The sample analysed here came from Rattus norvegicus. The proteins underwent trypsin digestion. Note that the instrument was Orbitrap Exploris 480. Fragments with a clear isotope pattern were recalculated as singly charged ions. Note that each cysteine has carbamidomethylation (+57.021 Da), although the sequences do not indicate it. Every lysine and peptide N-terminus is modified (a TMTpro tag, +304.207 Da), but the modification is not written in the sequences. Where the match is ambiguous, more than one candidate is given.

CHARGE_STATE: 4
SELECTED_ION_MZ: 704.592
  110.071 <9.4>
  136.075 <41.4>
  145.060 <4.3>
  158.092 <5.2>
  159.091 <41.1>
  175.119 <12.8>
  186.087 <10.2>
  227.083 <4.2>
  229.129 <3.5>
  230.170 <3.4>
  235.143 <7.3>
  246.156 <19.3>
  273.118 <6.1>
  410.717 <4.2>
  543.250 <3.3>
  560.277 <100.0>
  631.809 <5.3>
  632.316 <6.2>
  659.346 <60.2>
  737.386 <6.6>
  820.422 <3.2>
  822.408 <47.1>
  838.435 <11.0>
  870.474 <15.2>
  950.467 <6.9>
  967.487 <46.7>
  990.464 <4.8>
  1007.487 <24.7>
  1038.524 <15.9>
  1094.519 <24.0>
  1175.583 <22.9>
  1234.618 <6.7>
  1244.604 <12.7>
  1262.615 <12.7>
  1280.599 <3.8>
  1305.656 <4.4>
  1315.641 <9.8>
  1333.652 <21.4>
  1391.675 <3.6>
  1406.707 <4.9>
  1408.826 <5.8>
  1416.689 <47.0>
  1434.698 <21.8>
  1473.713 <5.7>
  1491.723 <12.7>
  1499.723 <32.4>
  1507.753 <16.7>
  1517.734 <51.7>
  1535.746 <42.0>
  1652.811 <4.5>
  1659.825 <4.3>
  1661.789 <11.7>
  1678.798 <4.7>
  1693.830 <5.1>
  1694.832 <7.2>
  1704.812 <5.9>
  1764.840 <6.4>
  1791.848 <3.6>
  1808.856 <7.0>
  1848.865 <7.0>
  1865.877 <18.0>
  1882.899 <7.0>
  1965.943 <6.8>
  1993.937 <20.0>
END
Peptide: N(deam)NYRNAHSATTWSGQYVGGAEAR
Match confidence: uncertain
Other possibilities: NNYRN(deam)AHSATTWSGQYVGGAEAR - outside chance; NNYR(cit)NAHSATTWSGQYVGGAEAR - outside chance
The fragments leave the site open.
Protein match: Streptavidin (P22629)
Organism: Streptomyces avidinii
Precursor neutral mass: 2814.339 Da
Matched peaks (top candidate):
* 110.071 = H immonium
* 136.075 = Y immonium
* 145.060 = int SG
* 158.092 = y1-NH3
* 159.091 = W immonium
* 175.119 = y1
* 186.087 = int NA
* 229.129 = y2-NH3
* 246.156 = y2
* 273.118 = int SGQ
* 543.250 = y6-NH3
* 560.277 = y6
* 631.809 = b8++
* 632.316 = b8++ 13C
* 659.346 = y7
* 822.408 = y8
* 950.467 = y9
* 967.487 = b5
* 990.464 = y10-NH3
* 1007.487 = y10
* 1038.524 = b6
* 1094.519 = y11
* 1175.583 = b7
* 1234.618 = a8
* 1244.604 = b8-H2O
* 1262.615 = b8
* 1280.599 = y12
* 1305.656 = a9
* 1315.641 = b9-H2O
* 1333.652 = b9
* 1406.707 = a10
* 1416.689 = b10-H2O
* 1434.698 = b10
* 1507.753 = a11
* 1517.734 = b11-H2O
* 1535.746 = b11
* 1704.812 = b12-NH3
* 1808.856 = b13
* 1848.865 = y18
* 1865.877 = b14
* 1965.943 = a15
* 1993.937 = b15